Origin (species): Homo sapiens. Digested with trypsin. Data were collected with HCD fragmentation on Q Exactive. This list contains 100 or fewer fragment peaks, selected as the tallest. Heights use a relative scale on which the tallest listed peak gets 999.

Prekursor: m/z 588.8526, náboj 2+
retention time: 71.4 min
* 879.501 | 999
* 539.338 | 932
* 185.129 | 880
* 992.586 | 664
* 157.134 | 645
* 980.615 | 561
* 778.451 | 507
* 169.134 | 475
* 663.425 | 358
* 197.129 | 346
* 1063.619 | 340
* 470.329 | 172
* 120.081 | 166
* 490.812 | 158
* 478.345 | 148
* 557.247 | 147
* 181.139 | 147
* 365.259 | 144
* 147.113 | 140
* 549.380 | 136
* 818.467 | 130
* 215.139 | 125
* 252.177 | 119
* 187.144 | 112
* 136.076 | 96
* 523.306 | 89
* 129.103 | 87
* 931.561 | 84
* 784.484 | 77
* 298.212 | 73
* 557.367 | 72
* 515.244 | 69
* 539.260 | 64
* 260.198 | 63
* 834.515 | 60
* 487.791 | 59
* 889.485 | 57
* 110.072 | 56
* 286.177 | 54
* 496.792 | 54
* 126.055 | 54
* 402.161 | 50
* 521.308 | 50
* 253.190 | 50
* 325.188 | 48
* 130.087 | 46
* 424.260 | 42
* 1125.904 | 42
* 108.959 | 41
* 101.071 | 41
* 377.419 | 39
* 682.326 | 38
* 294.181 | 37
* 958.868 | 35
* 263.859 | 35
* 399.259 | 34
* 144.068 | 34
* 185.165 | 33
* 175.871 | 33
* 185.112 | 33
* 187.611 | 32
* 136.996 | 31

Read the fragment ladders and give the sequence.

A precursor at m/z 588.8526 with charge 2+ means a neutral mass of 1175.691 Da.

We read the y series from the C-terminus, starting from water plus a proton (19.018):
y1 181.139: +162.121 = R(+6.02)
y2 252.177: +71.038 = A
y3 365.259: +113.082 = L/I
y4 478.345: +113.086 = L/I
y5 549.380: +71.035 = A
y6 663.425: +114.045 = N
y7 778.451: +115.026 = D
y8 879.501: +101.050 = T
y9 992.586: +113.085 = L/I
y10 1063.619: +71.033 = A
Mass difference, last y ion to MH+: 113.08 = L/I

Series: b; read from: N-terminus; start: a proton (1.007):
b2 185.129: +184.122 = a gap (could be A + L/I, in either order)
b3 298.212: +113.083 = L/I
b4 399.259: +101.047 = T

The matched peptide is IALTDNALIAR[Label:13C(6)], calculated mass 1175.697 Da. Note that the steps do not separate L from I.

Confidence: 0.90
Ions assigned: 157.134 (a2), 181.139 (y1), 185.129 (b2), 187.144 (internal LT-CO), 197.129 (internal LT-H2O), 215.139 (internal LT), 252.177 (y2), 286.177 (internal ALT), 298.212 (b3), 365.259 (y3), 399.259 (b4), 402.161 (internal TDNA), 478.345 (y4), 487.791 (y9-H2O(2+)), 496.792 (y9(2+)), 523.306 (y10-H2O(2+)), 549.380 (y5), 663.425 (y6), 778.451 (y7), 879.501 (y8), 992.586 (y9), 1063.619 (y10)